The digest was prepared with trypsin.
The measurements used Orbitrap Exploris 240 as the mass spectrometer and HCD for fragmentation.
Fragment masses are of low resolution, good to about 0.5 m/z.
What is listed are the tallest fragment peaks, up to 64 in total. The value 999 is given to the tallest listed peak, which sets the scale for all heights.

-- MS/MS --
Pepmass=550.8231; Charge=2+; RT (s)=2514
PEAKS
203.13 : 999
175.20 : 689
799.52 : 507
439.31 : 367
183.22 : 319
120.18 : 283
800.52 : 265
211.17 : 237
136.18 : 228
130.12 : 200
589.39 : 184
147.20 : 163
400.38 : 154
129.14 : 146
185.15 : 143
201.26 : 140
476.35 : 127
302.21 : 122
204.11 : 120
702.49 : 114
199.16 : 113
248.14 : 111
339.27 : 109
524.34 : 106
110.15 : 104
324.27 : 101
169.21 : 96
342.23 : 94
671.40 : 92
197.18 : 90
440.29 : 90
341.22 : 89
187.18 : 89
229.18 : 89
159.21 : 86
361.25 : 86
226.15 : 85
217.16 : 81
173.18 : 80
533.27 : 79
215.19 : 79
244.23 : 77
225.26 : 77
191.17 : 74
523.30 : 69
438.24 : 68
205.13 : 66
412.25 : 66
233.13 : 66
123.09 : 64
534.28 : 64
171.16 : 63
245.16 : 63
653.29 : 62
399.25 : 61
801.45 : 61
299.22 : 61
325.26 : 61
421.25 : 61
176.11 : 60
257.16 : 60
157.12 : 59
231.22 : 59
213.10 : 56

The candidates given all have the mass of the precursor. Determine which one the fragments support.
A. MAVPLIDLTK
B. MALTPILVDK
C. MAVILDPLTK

Option A.

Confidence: very strong
Matched peaks: 129.14 -> y1-H2O; 130.12 -> y1-NH3; 147.20 -> y1; 175.20 -> a2; 185.15 -> b2-H2O; 203.13 -> b2; 231.22 -> y2-NH3; 248.14 -> y2; 302.21 -> b3; 361.25 -> y3; 399.25 -> b4; 400.38 -> y7 2+; 476.35 -> y4; 589.39 -> y5; 702.49 -> y6; 799.52 -> y7; 800.52 -> y7 isotope